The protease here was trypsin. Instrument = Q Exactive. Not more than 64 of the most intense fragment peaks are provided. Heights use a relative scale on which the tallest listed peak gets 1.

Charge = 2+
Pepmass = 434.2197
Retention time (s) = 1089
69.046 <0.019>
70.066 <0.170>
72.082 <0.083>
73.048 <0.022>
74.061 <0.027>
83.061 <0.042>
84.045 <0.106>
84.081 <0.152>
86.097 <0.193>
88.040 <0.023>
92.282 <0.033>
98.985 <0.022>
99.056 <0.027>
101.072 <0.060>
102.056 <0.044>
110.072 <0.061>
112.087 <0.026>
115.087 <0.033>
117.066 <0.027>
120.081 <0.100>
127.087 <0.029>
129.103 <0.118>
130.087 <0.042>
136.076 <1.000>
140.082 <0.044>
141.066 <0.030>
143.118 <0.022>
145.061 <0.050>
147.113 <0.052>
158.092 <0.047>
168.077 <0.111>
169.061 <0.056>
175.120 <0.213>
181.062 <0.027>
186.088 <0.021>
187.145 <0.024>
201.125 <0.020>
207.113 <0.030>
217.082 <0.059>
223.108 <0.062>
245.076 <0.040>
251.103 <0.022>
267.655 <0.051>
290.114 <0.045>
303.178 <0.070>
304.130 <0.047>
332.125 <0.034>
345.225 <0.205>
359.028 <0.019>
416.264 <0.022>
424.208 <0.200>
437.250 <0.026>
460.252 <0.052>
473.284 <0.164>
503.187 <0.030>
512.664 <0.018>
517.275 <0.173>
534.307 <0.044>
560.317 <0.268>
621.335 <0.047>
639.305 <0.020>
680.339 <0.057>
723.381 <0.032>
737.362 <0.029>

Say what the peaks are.
175.12: y1 +R, 303.18: y3 +GA, 416.26: y4 +I, 473.28: y5 +G, 560.32: y6 +S, 723.38: y7 +Y, 145.06: b2 +GS, 158.09: y1-NH3, 290.11: b3-H2O, 117.07: a2, 223.11: internal SY-CO, 251.10: internal SY, 86.10: imm. L/I, 112.09: imm. R-NH3, 136.08: imm. Y

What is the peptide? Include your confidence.
1. GSYSGIGAR	0.99

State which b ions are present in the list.
b2.

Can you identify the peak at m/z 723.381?
The peak at m/z 723.381 is y7: the last 7 residues (YSGIGAR), charge 1+.